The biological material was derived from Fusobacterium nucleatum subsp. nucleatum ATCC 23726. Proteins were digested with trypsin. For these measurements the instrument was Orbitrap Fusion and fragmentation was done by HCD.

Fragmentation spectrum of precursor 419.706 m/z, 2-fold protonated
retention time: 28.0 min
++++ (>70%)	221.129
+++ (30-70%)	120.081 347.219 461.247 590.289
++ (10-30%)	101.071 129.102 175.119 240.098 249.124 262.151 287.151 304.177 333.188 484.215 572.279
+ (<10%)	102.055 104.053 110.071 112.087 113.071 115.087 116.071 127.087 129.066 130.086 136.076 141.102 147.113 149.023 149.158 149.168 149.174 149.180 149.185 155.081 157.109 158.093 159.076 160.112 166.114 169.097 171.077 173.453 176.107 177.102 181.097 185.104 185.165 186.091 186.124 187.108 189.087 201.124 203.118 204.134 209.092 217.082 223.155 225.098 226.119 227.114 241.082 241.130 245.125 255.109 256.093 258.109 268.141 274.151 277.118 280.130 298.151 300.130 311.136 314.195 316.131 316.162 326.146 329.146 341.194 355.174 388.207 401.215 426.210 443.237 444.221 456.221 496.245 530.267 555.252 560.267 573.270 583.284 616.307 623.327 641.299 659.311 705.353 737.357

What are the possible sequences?
TFEQASR, 0.99

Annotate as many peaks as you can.
immonium Q 101.071, immonium E 102.055, immonium R-NH3 112.087, immonium F 120.081, y1-H2O 157.109, y1-NH3 158.093, int. AS 159.076, y1 175.119, a2 221.129, int. EQ-H2O 240.098, y2-NH3 245.125, b2 249.124, int. EQ 258.109, y2 262.151, int. FE 277.118, int. EQA-H2O 311.136, y3-NH3 316.162, int. EQA 329.146, y3 333.188, y4-H2O 443.237, y4-NH3 444.221, y4 461.247, y5-H2O 572.279, y5 590.289, y6 737.357

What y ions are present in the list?
y1, y2, y3, y4, y5 and y6.

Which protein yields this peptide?
Anaerobic ribonucleoside-triphosphate reductase (nrdD, D5RA83), residues 26 to 32; number of other genes with the same peptide: 1.

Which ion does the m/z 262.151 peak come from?
It is y2 at m/z 262.151: the last 2 residues (SR), charge 1+.